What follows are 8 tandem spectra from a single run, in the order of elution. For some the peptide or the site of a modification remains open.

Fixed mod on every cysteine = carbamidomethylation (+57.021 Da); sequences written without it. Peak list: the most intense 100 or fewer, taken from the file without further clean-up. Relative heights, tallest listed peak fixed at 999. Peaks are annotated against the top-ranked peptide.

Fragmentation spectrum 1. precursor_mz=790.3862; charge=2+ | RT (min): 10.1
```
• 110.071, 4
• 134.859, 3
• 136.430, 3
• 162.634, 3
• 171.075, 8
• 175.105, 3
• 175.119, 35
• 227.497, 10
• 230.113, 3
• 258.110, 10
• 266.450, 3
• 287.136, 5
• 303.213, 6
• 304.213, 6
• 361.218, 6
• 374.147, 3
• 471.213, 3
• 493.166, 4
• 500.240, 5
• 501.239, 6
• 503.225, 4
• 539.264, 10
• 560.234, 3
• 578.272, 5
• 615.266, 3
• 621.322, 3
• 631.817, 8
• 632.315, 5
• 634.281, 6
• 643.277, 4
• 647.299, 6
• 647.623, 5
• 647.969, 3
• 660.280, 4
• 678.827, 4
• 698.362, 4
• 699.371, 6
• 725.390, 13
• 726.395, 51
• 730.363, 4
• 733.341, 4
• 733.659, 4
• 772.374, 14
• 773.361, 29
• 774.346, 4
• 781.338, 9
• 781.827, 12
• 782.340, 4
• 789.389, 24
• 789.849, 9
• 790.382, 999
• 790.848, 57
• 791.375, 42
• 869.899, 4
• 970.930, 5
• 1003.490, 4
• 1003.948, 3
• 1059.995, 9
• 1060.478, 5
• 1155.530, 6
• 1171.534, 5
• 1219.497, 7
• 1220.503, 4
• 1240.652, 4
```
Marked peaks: no assignments
Best match: unidentified
Precursor neutral mass: 1578.758 Da

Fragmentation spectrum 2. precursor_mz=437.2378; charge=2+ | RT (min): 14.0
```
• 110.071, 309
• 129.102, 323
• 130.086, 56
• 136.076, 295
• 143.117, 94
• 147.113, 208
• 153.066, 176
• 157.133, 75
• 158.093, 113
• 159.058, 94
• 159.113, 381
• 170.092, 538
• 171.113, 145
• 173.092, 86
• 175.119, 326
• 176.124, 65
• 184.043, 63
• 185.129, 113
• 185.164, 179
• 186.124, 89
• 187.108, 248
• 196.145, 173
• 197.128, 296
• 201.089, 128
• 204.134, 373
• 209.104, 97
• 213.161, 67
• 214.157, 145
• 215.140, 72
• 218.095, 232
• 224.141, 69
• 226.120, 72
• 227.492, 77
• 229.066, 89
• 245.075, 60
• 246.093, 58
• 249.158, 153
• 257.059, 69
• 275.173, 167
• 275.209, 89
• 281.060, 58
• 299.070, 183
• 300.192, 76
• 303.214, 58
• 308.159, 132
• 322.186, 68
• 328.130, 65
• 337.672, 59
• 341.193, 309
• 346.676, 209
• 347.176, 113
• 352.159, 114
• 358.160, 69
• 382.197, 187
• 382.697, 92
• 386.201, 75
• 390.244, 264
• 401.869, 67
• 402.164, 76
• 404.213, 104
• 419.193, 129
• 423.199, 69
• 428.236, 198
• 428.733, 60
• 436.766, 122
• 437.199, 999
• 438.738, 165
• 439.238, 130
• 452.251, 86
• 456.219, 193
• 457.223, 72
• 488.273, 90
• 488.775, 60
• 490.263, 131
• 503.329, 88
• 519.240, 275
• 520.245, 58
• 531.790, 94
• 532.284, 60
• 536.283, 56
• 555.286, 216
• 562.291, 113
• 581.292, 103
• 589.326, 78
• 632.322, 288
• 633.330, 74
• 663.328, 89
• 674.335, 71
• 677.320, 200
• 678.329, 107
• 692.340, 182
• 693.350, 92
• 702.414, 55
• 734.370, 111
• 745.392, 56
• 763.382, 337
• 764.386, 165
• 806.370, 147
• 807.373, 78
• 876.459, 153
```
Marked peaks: 129.102: y1-18; 130.086: y1-17; 147.113: y1; 186.124: y2-18; 187.108: y2-17; 204.134: y2; 214.157: a2; 224.141: b2-18; 275.173: y3; 386.201: y4-18; 404.213: y4; 428.236: precursor-18^2+; 452.251: b4-18; 519.240: y5; 520.245: y5 isotope; 581.292: b5-18; 632.322: y6; 633.330: y6 isotope
Best match: QILDEAGK
Posterior probability: 90%
Mods: none
Explained intensity: 20%
Precursor neutral mass: 872.461 Da

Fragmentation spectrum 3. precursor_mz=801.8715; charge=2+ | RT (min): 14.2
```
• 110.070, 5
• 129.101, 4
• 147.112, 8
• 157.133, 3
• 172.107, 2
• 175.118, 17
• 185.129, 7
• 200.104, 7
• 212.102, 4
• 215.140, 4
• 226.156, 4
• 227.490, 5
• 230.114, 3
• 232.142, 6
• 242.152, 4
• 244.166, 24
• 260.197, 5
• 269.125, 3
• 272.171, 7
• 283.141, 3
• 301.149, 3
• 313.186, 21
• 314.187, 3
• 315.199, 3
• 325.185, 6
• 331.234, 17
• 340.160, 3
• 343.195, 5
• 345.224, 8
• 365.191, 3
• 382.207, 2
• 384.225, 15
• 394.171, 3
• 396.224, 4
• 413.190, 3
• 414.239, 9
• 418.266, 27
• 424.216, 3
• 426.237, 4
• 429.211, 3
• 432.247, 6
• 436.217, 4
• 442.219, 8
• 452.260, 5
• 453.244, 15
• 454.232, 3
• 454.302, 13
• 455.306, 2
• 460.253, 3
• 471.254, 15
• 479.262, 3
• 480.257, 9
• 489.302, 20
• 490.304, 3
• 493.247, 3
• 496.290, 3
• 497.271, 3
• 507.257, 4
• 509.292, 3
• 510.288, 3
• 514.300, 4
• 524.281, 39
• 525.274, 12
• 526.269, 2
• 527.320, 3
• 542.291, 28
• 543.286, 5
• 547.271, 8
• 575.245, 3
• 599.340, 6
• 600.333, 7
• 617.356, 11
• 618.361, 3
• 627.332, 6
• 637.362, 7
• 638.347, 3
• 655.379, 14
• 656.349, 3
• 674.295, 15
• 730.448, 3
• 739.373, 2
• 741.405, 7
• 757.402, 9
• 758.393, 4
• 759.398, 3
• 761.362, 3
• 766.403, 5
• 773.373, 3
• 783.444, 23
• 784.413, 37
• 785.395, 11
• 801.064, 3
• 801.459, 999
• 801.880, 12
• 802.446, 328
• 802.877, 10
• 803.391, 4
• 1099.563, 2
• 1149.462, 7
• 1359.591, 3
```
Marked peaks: no assignments
Best match: not identified
Precursor neutral mass: 1601.728 Da

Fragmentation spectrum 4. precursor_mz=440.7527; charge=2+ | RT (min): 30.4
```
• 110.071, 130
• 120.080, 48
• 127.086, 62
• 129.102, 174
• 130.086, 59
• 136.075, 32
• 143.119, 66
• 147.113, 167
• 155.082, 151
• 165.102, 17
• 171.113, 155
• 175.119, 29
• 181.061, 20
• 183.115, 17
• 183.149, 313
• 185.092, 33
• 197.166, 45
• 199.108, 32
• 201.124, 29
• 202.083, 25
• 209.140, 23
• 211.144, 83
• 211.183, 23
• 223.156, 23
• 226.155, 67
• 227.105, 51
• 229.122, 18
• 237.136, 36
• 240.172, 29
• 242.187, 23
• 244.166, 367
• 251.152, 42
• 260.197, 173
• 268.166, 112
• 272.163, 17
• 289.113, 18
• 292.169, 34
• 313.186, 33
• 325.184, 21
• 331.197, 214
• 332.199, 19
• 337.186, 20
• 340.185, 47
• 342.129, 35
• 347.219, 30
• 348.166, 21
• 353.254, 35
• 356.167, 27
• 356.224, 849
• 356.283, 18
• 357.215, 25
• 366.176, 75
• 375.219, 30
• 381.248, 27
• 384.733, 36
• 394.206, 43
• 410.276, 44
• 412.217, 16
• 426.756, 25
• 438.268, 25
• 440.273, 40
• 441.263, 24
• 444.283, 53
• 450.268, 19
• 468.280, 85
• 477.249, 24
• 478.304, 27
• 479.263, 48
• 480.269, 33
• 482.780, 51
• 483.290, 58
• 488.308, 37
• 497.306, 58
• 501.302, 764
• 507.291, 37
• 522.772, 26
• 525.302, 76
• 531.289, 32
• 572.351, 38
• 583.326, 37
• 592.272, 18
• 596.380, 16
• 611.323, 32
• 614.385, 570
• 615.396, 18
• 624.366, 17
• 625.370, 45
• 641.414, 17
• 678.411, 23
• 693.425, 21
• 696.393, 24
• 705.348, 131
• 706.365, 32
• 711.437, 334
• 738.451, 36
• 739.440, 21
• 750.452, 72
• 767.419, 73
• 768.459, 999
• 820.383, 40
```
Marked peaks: no assignments
Best match: not identified
Precursor neutral mass: 879.491 Da

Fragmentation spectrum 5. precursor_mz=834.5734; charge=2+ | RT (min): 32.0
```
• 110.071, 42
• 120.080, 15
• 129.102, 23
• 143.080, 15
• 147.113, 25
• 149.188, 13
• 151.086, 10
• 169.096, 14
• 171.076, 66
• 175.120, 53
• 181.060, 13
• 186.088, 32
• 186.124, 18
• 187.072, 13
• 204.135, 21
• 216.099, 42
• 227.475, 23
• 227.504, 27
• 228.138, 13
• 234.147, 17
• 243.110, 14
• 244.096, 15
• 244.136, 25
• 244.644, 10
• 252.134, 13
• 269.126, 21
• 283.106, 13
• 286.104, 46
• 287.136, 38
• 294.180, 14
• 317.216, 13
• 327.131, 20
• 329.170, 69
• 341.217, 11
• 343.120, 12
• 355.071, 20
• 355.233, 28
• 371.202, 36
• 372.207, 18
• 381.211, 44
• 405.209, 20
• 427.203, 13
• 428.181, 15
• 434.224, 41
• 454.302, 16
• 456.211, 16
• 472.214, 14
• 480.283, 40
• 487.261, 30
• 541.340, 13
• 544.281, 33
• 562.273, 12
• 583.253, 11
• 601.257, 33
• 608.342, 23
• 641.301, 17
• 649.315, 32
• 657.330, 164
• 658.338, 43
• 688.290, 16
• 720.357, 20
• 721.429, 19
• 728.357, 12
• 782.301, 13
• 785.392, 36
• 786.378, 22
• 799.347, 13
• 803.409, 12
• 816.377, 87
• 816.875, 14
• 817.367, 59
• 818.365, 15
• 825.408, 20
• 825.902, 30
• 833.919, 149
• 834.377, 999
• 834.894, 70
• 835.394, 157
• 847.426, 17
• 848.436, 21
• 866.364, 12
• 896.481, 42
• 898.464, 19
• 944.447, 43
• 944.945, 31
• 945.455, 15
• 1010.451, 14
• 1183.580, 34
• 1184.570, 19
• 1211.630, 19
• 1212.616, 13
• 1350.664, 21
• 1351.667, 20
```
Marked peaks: no assignments
Best match: unassigned
Precursor neutral mass: 1667.132 Da

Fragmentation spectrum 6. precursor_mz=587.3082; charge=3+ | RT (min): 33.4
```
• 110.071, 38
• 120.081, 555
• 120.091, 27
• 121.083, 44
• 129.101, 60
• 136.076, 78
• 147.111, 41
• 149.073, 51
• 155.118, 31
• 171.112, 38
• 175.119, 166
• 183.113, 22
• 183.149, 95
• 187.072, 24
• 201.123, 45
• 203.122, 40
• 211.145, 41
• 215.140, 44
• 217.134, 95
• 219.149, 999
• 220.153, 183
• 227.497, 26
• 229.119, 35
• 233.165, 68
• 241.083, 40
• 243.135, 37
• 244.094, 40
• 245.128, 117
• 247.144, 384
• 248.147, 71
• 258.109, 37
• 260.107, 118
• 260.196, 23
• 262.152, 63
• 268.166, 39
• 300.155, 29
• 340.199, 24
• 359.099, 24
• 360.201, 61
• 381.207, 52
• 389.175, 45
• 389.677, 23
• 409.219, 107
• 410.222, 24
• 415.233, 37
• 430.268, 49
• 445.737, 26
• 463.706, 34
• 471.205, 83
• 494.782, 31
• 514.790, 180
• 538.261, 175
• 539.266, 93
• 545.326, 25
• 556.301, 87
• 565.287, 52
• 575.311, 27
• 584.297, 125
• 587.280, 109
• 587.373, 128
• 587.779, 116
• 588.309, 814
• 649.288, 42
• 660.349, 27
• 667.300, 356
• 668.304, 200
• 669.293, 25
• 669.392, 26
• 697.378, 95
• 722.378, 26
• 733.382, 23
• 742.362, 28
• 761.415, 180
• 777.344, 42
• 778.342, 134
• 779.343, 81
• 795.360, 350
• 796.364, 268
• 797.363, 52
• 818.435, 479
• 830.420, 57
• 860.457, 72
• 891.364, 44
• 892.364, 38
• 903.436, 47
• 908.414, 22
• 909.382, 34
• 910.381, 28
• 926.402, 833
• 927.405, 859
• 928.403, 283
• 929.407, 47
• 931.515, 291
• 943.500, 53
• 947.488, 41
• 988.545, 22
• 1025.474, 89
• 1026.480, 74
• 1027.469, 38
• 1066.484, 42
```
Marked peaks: no assignments
Best match: no confident match
Precursor neutral mass: 1758.903 Da
A peptide near this m/z would explain some peaks: FVMQEEFSR, charge 2, m/z 586.77; its peaks: 175.119: y1; 247.144: b2; 262.152: y2; 409.219: y3; 538.261: y4; 667.300: y5; 795.360: y6; 926.402: y7; 1025.474: y8

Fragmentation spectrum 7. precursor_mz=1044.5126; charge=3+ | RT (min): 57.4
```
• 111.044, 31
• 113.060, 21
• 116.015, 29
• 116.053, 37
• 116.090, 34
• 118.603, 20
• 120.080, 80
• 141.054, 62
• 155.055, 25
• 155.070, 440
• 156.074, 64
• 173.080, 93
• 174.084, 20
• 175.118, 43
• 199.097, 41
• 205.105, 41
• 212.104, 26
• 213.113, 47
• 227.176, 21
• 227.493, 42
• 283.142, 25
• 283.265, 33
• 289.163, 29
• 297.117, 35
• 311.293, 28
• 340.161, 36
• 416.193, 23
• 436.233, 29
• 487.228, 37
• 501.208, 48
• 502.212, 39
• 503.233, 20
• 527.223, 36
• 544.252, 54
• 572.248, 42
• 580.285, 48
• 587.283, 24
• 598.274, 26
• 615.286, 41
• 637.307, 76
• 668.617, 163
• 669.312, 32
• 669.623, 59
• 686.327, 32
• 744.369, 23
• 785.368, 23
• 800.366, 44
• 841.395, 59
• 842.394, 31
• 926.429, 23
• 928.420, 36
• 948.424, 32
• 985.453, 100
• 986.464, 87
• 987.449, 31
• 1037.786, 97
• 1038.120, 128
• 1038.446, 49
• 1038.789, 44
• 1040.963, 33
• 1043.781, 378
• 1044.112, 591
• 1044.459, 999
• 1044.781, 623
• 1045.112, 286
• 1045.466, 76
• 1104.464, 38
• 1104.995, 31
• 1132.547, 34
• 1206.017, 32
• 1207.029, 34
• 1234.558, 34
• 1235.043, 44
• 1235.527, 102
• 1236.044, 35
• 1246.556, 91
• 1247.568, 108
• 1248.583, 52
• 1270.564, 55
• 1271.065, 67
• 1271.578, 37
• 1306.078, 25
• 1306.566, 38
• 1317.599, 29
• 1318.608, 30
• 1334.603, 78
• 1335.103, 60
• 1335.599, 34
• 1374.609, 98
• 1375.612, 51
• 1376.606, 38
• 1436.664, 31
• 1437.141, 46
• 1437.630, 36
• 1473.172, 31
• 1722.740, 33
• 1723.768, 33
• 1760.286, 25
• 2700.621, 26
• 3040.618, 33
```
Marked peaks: no assignments
Best match: unassigned
Precursor neutral mass: 3130.516 Da

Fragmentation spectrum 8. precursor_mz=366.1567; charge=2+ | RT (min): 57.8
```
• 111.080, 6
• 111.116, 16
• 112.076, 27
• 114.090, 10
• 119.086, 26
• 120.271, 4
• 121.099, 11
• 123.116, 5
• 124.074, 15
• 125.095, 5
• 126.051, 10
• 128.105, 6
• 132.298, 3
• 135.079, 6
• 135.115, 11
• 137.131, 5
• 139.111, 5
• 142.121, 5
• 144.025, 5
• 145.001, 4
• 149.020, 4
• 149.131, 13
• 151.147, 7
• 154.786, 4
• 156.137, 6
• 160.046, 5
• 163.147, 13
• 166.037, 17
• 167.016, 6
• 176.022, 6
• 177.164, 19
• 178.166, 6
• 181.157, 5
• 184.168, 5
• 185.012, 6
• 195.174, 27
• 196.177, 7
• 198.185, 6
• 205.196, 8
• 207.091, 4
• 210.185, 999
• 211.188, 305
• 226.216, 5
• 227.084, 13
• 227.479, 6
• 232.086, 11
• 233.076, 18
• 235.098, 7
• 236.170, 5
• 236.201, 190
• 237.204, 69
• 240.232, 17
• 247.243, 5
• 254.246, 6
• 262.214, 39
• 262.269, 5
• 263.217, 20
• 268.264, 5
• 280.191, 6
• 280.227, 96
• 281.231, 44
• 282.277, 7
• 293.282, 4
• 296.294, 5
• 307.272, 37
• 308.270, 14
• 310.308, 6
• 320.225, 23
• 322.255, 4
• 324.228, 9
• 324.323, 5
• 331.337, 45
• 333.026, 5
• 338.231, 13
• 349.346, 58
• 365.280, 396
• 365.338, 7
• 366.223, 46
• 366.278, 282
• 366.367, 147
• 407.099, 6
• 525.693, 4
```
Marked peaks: no assignments
Best match: unassigned
Precursor neutral mass: 730.299 Da

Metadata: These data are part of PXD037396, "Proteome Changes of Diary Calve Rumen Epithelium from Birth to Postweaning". The sample originates from Bos taurus. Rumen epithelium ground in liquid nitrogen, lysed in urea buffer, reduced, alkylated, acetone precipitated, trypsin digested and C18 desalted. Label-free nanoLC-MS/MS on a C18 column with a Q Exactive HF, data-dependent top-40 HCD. Recorded for this sample: strain: Holstein; material: rumen epithelium. The digesting enzyme was trypsin. Instrument used: Q Exactive HF. Fragmentation used: HCD.